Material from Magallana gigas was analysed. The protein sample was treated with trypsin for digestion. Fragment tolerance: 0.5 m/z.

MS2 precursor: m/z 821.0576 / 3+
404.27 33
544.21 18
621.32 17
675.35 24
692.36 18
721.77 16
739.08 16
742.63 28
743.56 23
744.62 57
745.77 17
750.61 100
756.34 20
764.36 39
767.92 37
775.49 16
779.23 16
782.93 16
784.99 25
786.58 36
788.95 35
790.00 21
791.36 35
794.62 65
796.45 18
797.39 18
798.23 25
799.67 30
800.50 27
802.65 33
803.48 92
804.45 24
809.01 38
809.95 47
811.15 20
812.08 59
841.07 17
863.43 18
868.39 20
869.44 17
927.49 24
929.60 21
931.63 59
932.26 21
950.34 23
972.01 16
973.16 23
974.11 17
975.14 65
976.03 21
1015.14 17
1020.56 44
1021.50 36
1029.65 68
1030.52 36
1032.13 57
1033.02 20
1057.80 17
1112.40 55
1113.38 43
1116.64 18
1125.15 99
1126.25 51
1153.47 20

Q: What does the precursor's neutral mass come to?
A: (m/z − 1.00728) × 3 = 2460.151 Da.

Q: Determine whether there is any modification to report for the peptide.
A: Yes, the peptide carries carbamidomethylation on C16 and carbamidomethylation on C20.

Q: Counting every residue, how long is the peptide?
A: 21 amino acid residues.

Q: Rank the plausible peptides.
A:
* LVWNSGNRPEQETSVC[Carbamidomethyl]SLPC[Carbamidomethyl]K, secure

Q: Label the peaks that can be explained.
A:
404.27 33 y3
544.21 18 n/a
621.32 17 n/a
675.35 24 n/a
692.36 18 n/a
721.77 16 n/a
739.08 16 n/a
742.63 28 n/a
743.56 23 n/a
744.62 57 n/a
745.77 17 n/a
750.61 100 y19+++
756.34 20 b13++
764.36 39 y6
767.92 37 y13++
775.49 16 n/a
779.23 16 n/a
782.93 16 n/a
784.99 25 n/a
786.58 36 n/a
788.95 35 n/a
790.00 21 n/a
791.36 35 n/a
794.62 65 n/a
796.45 18 n/a
797.39 18 n/a
798.23 25 n/a
799.67 30 n/a
800.50 27 n/a
802.65 33 n/a
803.48 92 n/a
804.45 24 n/a
809.01 38 n/a
809.95 47 n/a
811.15 20 n/a
812.08 59 n/a
841.07 17 n/a
863.43 18 y7
868.39 20 n/a
869.44 17 n/a
927.49 24 b8
929.60 21 b16++
931.63 59 y16++
932.26 21 n/a
950.34 23 y8
972.01 16 n/a
973.16 23 b17++
974.11 17 n/a
975.14 65 y17++
976.03 21 n/a
1015.14 17 n/a
1020.56 44 n/a
1021.50 36 n/a
1029.65 68 b18++
1030.52 36 n/a
1032.13 57 y18++
1033.02 20 n/a
1057.80 17 n/a
1112.40 55 n/a
1113.38 43 n/a
1116.64 18 n/a
1125.15 99 y19++
1126.25 51 n/a
1153.47 20 b10

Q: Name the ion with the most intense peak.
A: What appears at m/z 750.61 is y19+++, namely the last 19 residues (WNSGNRPEQETSVCSLPCK), charge 3+.

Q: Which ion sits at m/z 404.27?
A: Ion y3 is the peak at m/z 404.27: the last 3 residues (PCK), charge 1+.